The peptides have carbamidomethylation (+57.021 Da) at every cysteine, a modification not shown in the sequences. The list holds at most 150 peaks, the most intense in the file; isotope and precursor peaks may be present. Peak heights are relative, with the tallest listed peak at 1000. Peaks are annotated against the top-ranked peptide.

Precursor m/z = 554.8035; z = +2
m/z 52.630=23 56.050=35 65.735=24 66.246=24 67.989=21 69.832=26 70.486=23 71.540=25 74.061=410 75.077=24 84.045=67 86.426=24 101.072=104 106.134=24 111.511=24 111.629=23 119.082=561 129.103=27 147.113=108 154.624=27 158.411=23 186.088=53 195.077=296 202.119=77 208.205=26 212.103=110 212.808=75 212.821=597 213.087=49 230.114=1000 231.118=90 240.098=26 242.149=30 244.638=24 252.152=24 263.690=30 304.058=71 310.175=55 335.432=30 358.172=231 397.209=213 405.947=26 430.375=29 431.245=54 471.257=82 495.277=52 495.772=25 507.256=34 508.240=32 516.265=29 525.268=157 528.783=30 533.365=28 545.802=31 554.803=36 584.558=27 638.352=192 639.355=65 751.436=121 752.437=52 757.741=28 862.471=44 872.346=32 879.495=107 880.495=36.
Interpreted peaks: 74.061 a1, 84.045 imm(Q-NH3), 101.072 imm(Q), 129.103 y1-H2O, 147.113 y1, 202.119 a2, 212.103 b2-H2O, 213.087 b2-NH3, 230.114 b2, 231.118 b2+i, 242.149 int QI, 310.175 y2, 358.172 b3, 397.209 y3, 431.245 y7-H2O²⁺, 471.257 b4, 495.277 y8-H2O²⁺, 495.772 y8-NH3²⁺, 507.256 y4-H2O, 508.240 y4-NH3, 525.268 y4, 545.802 precursor-H2O²⁺, 554.803 precursor²⁺, 638.352 y5, 639.355 y5+i, 751.436 y6, 752.437 y6+i, 862.471 y7-NH3, 879.495 y7, 880.495 y7+i
Proposed sequence: TQQILQSYK (confident, 99%)
Formula: C49H81N13O16; Mass error: +0.0 ppm; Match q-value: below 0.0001; Source protein: ATP synthase subunit beta (CNAG_05918, J9VPP7); Location: 442-450; Protein's organism: Cryptococcus neoformans

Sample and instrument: The biological material was derived from Cryptococcus neoformans VNI. Sample details: strain: clinical isolate 2807 (VNI); material: cytoplasmic protein extract of yeast cells; medium: minimal medium. Digestion: trypsin. Instrument: Q Exactive HF.